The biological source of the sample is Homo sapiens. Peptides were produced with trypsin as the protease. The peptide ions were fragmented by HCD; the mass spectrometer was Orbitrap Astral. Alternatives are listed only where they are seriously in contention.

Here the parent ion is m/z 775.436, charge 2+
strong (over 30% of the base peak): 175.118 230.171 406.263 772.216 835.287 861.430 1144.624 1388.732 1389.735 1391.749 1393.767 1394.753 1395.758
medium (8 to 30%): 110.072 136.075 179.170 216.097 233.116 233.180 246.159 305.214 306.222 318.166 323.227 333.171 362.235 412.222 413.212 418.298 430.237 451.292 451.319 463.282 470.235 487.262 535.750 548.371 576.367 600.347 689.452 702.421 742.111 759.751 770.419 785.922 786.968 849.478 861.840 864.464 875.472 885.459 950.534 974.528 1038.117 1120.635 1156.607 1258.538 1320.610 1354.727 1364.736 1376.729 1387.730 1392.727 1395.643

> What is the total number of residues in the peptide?
12 residues.

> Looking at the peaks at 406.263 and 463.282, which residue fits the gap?
The residue matching the gap of 57.019 is glycine (G), residue mass 57.021.

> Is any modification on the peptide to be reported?
Yes, it is modified: a TMTpro tag on the N-terminus and carbamidomethylation on C5.

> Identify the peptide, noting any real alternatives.
(tmtpro)-TGIIC(cam)TIGPASR (prob. 99%)

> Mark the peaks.
ion	m/z
y1	175.12
cleaved tag	305.21
b1	406.26
y4-NH3	413.21
y4	430.24
b2	463.28
y5-NH3	470.24
y5	487.26
a3	548.37
b3	576.37
y6	600.35
b4	689.45
b5	849.48
y8	861.43
b6	950.53
b8	1120.64
y11	1144.62

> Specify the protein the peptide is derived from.
Pyruvate kinase PKM (PKM, P14618), residues 45 to 56.